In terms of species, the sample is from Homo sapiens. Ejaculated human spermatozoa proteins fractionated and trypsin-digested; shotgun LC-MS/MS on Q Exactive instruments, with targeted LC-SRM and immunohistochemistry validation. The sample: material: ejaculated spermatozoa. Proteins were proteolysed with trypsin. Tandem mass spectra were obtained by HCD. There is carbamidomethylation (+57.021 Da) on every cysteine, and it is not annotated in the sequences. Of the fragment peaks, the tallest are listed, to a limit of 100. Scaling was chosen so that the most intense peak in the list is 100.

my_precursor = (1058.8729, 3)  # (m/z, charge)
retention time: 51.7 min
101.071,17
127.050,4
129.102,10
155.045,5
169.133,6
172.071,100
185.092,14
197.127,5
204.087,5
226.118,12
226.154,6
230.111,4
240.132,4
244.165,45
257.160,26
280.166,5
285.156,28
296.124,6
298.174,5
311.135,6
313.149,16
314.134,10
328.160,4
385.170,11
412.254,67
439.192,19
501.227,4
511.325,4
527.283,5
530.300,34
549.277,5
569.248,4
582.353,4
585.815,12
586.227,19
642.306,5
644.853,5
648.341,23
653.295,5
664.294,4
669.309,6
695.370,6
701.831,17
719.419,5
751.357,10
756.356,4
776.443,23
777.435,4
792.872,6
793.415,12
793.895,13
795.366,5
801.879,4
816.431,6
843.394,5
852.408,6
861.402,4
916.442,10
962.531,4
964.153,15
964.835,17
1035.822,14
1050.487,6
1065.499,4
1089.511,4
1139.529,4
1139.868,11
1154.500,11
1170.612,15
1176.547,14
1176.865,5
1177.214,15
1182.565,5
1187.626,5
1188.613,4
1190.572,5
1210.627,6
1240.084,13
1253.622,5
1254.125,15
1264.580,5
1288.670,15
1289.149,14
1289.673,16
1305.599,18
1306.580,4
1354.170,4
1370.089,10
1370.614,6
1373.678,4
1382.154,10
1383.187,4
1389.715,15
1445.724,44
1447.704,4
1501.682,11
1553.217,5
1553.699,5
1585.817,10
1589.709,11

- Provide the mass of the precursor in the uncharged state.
  First m/z − 1.00728, then × 3: 3173.597 Da.

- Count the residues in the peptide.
  It has 32 residues.

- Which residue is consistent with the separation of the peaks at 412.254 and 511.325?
  Between the peaks lies a gap of 99.071, matching valine (V), for which the residue mass is 99.068.

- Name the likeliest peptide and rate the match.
  GNIPSEASGLYKGGEEPVTTQPSVGHAVPAPK
P(correct): 0.99

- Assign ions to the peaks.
  - 244.165: y2 +PK
- 412.254: y4 +PA
- 511.325: y5 +V
- 582.353: y6 +A
- 719.419: y7 +H
- 776.443: y8 +G
- 962.531: y10 +SV
- 530.300: y11++ +P
- 644.853: y13++ +TQ
- 695.370: y14++ +T
- 1289.149: y26++
- 1445.724: y29++ +PSE
- 964.153: y29+++
- 172.071: b2 +GN
- 285.156: b3 +I
- 669.309: b7
- 756.356: b8 +S
- 1089.511: b11 +GLY
- 795.366: b16++
- 129.102: y1-H2O
- 226.154: y2-H2O
- 298.174: y3-NH3
- 1170.612: y12-NH3
- 585.815: y12-NH3++
- 155.045: b2-NH3
- 1373.678: b28-NH3++
- 257.160: a3
- 169.133: internal-PV-CO
- 185.092: internal-PS
- 197.127: internal-PV
- 226.118: internal-QP
- 230.111: internal-TQ
- 296.124: internal-PSE-H2O
- 313.149: internal-QPS
- 314.134: internal-PSE
- 385.170: internal-PSEA
- 527.283: internal-PVTTQ
- 549.277: internal-PSVGHA
- 101.071: imm Q